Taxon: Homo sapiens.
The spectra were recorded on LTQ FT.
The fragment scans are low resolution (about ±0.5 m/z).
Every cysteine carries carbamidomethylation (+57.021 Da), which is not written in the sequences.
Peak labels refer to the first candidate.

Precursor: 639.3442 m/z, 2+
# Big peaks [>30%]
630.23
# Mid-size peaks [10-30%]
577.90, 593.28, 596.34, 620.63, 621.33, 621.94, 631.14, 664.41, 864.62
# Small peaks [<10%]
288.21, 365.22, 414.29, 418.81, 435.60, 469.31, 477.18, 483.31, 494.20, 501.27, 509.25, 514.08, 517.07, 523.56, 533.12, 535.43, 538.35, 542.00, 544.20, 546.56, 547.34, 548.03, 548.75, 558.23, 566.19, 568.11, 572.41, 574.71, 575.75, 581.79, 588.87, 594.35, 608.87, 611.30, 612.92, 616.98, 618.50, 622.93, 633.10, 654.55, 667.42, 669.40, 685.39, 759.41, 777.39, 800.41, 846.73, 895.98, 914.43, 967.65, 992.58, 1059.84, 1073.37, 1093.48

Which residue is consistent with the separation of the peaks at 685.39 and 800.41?
The difference is 115.02, which corresponds to aspartate (D), residue mass 115.03.

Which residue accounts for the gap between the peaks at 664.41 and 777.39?
Spacing 112.98 -> leucine or isoleucine (L/I), residue mass 113.08.

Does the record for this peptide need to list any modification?
Yes. Mods: oxidation on K13.

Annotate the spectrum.
365.22 [y3], 414.29 [b5], 483.31 [b6-18], 501.27 [b6], 593.28 [y5], 594.35 [y5 iso1], 596.34 [b7-18], 630.23 [prec-18(2+)], 664.41 [y6], 667.42 [b8-18], 685.39 [b8], 759.41 [y7-18], 777.39 [y7], 800.41 [b9], 864.62 [y8], 992.58 [y10], 1093.48 [y11]

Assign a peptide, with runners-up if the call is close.
AITGASLADIMAK[Oxidation] [0.99]

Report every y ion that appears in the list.
y3, y5, y6, y7, y8, y10 and y11.

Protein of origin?
Large ribosomal subunit protein eL24 (RPL24, P83731), residues 81 to 93.

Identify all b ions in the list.
b5, b6, b8 and b9.

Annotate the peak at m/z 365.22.
At m/z 365.22: y3, corresponding to the last 3 residues (MAK), charge 1+.